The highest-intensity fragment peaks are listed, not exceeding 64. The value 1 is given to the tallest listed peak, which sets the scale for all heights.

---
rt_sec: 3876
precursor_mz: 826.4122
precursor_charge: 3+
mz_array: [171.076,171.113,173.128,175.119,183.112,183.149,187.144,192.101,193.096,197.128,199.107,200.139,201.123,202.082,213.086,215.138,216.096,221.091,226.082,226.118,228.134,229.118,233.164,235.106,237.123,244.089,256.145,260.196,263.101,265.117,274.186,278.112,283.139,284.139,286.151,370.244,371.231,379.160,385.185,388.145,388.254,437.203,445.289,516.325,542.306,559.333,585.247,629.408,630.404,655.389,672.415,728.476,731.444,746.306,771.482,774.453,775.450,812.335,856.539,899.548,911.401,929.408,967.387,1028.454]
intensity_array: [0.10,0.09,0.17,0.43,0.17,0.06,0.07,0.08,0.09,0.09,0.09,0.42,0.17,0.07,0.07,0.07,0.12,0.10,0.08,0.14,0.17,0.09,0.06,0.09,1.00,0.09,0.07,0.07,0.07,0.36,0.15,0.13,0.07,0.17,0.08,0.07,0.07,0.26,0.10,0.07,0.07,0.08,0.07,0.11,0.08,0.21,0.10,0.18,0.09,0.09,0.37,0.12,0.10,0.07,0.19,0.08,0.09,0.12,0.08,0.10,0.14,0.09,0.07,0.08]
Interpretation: TPWWDGSVVYGSNEQVLNK[+43.0058]VR
Reliability: 0.90
Other contenders: nothing close
Modifications: carbamylation on K19
Share of listed intensity explained: 29%
Bonds covered: 10 of 20
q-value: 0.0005
Stretches of unproven order: T1-P2, W4-V8, V9-E14
Annotation:
m/z 171.113: a_2
m/z 175.119: y_1
m/z 199.107: b_2
m/z 274.186: y_2
m/z 385.185: b_3
m/z 388.145: int. GSNE
m/z 445.289: y_3
m/z 542.306: y_4-NH3
m/z 559.333: y_4
m/z 585.247: int. PWWD
m/z 655.389: y_5-NH3
m/z 672.415: y_5
m/z 771.482: y_6
m/z 812.335: b_7-H2O
m/z 899.548: y_7
m/z 911.401: b_8-H2O
m/z 929.408: b_8

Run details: The enzyme used for digestion was trypsin. How were the ions fragmented? By HCD.